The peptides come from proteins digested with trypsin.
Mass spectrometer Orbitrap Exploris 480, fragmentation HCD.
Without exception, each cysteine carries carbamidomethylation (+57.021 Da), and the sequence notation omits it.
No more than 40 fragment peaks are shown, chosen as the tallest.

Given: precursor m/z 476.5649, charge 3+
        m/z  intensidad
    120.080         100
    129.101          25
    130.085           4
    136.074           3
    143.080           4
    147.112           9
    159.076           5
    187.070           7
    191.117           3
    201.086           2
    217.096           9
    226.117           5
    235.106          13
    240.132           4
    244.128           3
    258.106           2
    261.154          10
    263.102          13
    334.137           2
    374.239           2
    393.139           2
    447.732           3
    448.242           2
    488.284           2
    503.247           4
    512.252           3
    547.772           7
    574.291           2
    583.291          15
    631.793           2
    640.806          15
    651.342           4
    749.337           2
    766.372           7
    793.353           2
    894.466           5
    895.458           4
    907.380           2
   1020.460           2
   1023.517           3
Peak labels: y1 (147.112); y2 (261.154); y3 (374.239); y4 (488.284); y5 (651.342); y6 (766.372); y7 (894.466); y7++ (447.732); y8 (1023.517); y8++ (512.252); y9++ (547.772); y10++ (583.291); y11++ (640.806); b2 (263.102); b3 (334.137); y1-H2O (129.101); y1-NH3 (130.085); y2-NH3 (244.128); y6-NH3 (749.337); y8-H2O++ (503.247); y10-H2O++ (574.291); y11-H2O++ (631.793); a2 (235.106); internal AA (143.080); internal DA-CO (159.076); internal DA (187.070); internal AE (201.086); internal DAA (258.106); internal DYN (393.139); F immonium (120.080); Y immonium (136.074)
Call: FDAAEKDYNLNK (confident, 99%)
Elemental formula: C63H94N16O22 | Theoretical neutral mass: 1426.6729 Da | Precursor mass error: +0.0 ppm | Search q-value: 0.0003 | Observed mass: 1426.673 Da | Residues whose order the peaks leave open: none